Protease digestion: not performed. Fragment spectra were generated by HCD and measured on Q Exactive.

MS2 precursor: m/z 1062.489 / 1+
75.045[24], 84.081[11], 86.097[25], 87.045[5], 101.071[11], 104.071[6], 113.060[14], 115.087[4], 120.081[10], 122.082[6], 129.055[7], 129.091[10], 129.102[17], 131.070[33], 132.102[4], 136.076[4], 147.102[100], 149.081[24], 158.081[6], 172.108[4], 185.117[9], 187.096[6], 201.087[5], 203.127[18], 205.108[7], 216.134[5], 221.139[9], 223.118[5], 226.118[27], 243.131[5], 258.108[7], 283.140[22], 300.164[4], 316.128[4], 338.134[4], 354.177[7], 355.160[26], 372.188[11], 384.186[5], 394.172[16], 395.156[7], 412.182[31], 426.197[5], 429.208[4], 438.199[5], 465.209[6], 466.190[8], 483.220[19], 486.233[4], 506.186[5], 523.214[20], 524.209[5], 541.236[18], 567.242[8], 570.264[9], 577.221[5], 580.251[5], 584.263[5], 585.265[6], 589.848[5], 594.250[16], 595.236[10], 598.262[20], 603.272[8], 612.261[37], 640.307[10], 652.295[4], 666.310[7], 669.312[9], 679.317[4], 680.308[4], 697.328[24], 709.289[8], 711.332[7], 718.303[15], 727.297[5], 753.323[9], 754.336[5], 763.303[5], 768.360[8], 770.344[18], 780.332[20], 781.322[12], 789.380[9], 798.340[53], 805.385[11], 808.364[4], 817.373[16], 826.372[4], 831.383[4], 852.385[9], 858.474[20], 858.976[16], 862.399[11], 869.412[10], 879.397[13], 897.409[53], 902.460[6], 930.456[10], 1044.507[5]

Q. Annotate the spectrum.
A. 805.385 = y6+; 862.399 = y7+; 201.087 = b2+; 258.108 = b3+; 355.160 = b4+; 483.220 = b5+; 612.261 = b6+; 798.340 = b7+; 897.409 = b8+; 465.209 = b5-H2O+; 466.190 = b5-NH3+; 594.250 = b6-H2O+; 595.236 = b6-NH3+; 780.332 = b7-H2O+; 879.397 = b8-H2O+; 584.263 = a6+; 770.344 = a7+; 869.412 = a8+; 283.140 = internal GPQ; 412.182 = internal EGPQ; 541.236 = internal PQEW; 640.307 = internal PQEWV; 101.071 = imm. Q; 120.081 = imm. F

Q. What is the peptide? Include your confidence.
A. AEGPQEWVF (confidence 99%)

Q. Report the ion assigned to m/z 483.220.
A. At m/z 483.220: b5+, corresponding to the first 5 residues (AEGPQ), charge 1+.